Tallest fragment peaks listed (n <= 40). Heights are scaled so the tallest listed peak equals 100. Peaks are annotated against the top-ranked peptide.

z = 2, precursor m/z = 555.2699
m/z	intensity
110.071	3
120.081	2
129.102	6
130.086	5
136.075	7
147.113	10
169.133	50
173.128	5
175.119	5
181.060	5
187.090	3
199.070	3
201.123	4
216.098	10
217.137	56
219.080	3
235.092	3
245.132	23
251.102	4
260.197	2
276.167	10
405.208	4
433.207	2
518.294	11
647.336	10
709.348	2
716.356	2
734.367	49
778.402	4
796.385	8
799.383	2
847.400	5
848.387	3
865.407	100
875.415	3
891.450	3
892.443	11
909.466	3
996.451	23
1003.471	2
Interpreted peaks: 175.119 y1+; 217.137 a2+; 219.080 internal MS; 245.132 b2+; 276.167 y2+; 405.208 y3+; 433.207 y7++; 518.294 y4+; 647.336 y5+; 716.356 y6-H2O+; 734.367 y6+; 847.400 y7-H2O+; 848.387 y7-NH3+; 865.407 y7+; 996.451 y8+
Possible identities:
1. LMMSELETR	99%
PTMs: none | Matched intensity: 66% | Cleavages seen: 8 of 8 | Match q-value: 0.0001 | Protein's organism: Mus musculus

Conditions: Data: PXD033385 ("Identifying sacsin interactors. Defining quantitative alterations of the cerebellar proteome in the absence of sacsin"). Organisms in this study: Homo sapiens and Mus musculus. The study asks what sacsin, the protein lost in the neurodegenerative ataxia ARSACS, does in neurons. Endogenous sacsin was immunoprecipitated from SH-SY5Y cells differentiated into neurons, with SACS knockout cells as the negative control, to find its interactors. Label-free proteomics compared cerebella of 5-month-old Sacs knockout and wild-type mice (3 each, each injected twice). Sample conditions: strain: C57BL/6; material: cerebellum; genotype: wild type; extract: whole tissue lysate (8 M urea); method: Orbitrap Exploris 480. The protease used was trypsin. The fragments were produced by HCD.